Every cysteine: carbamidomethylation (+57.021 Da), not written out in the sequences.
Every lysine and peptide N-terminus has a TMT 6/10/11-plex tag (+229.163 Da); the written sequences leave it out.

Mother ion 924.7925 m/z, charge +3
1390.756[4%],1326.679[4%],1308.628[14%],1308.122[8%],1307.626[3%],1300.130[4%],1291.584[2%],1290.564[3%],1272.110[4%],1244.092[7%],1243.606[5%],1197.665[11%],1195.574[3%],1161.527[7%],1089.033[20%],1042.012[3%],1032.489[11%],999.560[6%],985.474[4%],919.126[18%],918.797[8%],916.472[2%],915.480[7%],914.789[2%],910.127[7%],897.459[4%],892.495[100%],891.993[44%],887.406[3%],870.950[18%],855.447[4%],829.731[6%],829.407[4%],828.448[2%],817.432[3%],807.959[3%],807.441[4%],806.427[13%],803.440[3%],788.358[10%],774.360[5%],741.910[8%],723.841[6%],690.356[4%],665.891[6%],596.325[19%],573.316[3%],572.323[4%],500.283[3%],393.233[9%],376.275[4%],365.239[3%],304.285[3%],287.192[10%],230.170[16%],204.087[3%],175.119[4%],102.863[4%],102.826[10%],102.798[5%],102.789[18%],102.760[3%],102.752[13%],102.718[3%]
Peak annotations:
* 175.12 = y1
* 690.36 = y8
* 803.44 = y9
* 999.56 = y11
* 500.28 = y11++
* 1197.67 = y13
* 741.91 = y15++
* 806.43 = y16++
* 870.95 = y17++
* 1089.03 = y21++
* 1243.61 = y24++
* 287.19 = b1
* 596.33 = b4
* 1032.49 = b8
* 1161.53 = b9
* 1290.56 = b10
* 723.84 = b11++
* 788.36 = b12++
* 887.41 = b14++
* 985.47 = b16++
* 1042.01 = b17++
* 918.80 = precursor-H2O+++
* 919.13 = precursor-NH3+++
* 230.17 = whole tag
Candidate: GPPDFSSDEEREPTPVLGSGASVGR, 90%
Chemical formula: C115[13C]4H187N32[15N]O43
Theoretical neutral mass: 2771.3565 Da
Backbone bonds with an ion: 11 of 24
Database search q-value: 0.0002
Species: Rattus norvegicus
Stretches of unproven order: P2-D4, F5-D8, P13-T14, P15-V16, G18-G24

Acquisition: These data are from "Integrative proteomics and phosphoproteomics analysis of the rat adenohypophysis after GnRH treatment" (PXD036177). Taxon: Rattus norvegicus. Recorded for this sample: material: adenohypophysis; multiplexed conditions: negative control and GnRH (gonadorelin) treated. The protease used was trypsin. Which instrument and fragmentation? Q Exactive HF and HCD.